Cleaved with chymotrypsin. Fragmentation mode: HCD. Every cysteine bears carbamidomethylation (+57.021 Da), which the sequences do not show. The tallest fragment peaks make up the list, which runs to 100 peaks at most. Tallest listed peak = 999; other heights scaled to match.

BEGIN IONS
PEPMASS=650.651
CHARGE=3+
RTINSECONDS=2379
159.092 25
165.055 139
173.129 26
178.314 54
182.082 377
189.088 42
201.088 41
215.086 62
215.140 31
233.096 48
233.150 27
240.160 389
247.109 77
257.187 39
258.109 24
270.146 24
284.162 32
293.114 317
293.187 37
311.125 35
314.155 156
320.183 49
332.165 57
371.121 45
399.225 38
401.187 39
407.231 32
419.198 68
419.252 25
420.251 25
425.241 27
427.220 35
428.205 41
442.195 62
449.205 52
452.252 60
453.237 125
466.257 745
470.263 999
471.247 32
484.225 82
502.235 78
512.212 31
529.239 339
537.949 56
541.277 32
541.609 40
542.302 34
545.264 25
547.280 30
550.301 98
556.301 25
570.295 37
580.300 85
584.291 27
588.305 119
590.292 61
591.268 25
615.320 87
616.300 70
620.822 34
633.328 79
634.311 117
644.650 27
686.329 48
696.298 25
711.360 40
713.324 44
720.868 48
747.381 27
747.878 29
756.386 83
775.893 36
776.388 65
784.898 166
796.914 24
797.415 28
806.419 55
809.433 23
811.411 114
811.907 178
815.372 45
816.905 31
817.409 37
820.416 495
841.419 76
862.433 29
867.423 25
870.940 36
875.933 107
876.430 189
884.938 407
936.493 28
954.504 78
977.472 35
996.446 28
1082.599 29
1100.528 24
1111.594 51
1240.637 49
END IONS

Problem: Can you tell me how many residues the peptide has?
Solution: The peptide has 17 residues.

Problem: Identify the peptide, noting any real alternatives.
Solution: {"QERDPSKIKWGDAGAEY": 0.99}

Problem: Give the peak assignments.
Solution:
y1	182.082
y2	311.125
y9	996.446
y13++	711.360
b2	258.109
b4	529.239
b6	713.324
b7	841.419
b8	954.504
b9	1082.599
b12++	720.868
b13++	756.386
b14++	784.898
b15++	820.416
b16++	884.938
y2-H2O	293.114
b4-NH3	512.212
b6-NH3	696.298
b8-H2O	936.493
b13-H2O++	747.381
b13-NH3++	747.878
b14-H2O++	775.893
b14-NH3++	776.388
b15-H2O++	811.411
b15-NH3++	811.907
b16-H2O++	875.933
b16-NH3++	876.430
prec-H2O+++	644.650
Imm-W	159.092

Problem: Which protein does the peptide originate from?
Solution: Glyceraldehyde-3-phosphate dehydrogenase (GAPDH, P04406), residues 78 to 94.

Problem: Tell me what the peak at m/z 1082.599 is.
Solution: Peak at m/z 1082.599, assigned b9: the first 9 residues (QERDPSKIK), charge 1+.